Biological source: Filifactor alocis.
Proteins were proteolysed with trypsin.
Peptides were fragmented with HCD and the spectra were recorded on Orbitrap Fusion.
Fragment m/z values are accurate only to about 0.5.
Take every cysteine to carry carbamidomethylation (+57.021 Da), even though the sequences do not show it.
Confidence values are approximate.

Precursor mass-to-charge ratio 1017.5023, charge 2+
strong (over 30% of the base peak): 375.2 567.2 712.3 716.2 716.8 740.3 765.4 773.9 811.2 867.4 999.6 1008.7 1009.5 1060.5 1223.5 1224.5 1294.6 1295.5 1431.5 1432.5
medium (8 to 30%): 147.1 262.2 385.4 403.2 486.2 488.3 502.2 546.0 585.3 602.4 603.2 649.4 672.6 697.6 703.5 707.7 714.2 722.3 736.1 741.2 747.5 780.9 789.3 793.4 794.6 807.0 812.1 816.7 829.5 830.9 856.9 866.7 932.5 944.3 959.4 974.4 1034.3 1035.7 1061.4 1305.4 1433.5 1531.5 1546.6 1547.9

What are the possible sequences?
GLMTTVHAYTNDQNILDK
P(correct): 0.99

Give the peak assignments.
- 147.1: y(1)
- 262.2: y(2)
- 375.2: y(3)
- 403.2: b(4)
- 486.2: b(5)-H2O
- 488.3: y(4)
- 585.3: b(6)-H2O or y(5)-NH3
- 602.4: y(5)
- 603.2: b(6)
- 712.3: a(7) or y(6)-H2O
- 716.2: y(12)++
- 722.3: b(7)-H2O
- 740.3: b(7)
- 741.2: b(7) isotope
- 773.9: b(14)++
- 793.4: b(8)-H2O
- 811.2: b(8)
- 812.1: b(8) isotope
- 816.7: y(14)++
- 867.4: y(15)++
- 932.5: y(16)++
- 959.4: y(8)
- 974.4: b(9)
- 1008.7: precursor-H2O++
- 1060.5: y(9)
- 1061.4: y(9) isotope
- 1223.5: y(10)
- 1224.5: y(10) isotope
- 1294.6: y(11)
- 1295.5: y(11) isotope
- 1431.5: y(12)
- 1546.6: b(14)